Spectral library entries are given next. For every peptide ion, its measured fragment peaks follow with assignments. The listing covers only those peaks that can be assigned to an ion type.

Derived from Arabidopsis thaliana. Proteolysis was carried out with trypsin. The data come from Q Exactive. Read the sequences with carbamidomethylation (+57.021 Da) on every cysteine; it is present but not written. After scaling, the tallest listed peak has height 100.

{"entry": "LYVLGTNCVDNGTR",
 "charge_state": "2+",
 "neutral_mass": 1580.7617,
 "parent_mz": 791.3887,
 "productMz": [538.230,562.266,594.773,603.782,661.328,821.354,918.376,935.403,1036.451,1075.456,1093.470,1189.537,1206.553,1305.616],
 "h": [4,8,4,4,6,10,2,14,21,14,100,10,65,29],
 "ion": ["y10-H2O++","y5","y11-H2O++","y11++","y6","y7","y8-NH3","y8","y9","y10-H2O","y10","y11-NH3","y11","y12"]}
Probability correct: 0.99

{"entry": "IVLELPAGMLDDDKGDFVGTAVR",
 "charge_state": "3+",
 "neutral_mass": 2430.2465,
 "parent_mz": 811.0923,
 "productMz": [455.294,503.300,585.270,749.436,754.363,848.398,883.919,921.474,932.450,988.992,1049.575,1110.054,1164.606,1279.621,1394.655,1507.729],
 "h": [7,6,3,8,3,15,13,15,100,23,6,13,7,8,22,19],
 "ion": ["b4","y5","internal PAGMLD","y7","y14++","y16++","y17++","y9","y18++","y19++","y10","y21++","y11","y12","y13","y14"]}
Probability correct: 0.99

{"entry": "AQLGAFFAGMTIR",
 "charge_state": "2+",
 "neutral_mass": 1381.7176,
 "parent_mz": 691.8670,
 "productMz": [648.354,795.417,942.489,1013.534,1070.551,1183.620],
 "h": [10,57,40,11,100,77],
 "ion": ["y6","y7","y8","y9","y10","y11"]}
Probability correct: 0.99

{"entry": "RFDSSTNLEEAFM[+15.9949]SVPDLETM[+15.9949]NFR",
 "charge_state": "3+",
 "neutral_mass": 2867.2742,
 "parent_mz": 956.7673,
 "productMz": [398.175,525.746,560.762,569.767,581.758,590.269,616.781,625.786,684.318,690.313,694.318,749.354,808.359,813.351,862.443,893.444,921.442,926.439,1022.485,1041.466,1050.486,1074.524,1120.498,1138.520,1151.532,1179.531,1222.566,1232.550,1237.602,1250.564,1260.627,1324.631,1407.667,1471.642,1613.696,1666.777,1702.777,1730.773],
 "h": [7,5,2,9,2,10,4,9,4,1,1,1,9,3,5,3,11,7,2,4,16,61,4,100,2,23,5,4,4,44,6,11,5,4,6,7,8,16],
 "ion": ["y6-H2O++","b9++","y9-H2O++","y9++","b10-NH3++","b10++","b11-H2O++","b11++","y5","b12-H2O++","b6","y6-CH4SO","b7","y6","y7-CH4SO","a8","b8","y7","a9","y8","b9","y9-CH4SO","y9-H2O","y9","a10","b10","a11","b11-H2O","y10","b11","y11-CH4SO","y11","y12-CH4SO","y12","b14-H2O","b15-CH4SO","a15","b15"]}
Probability correct: 0.99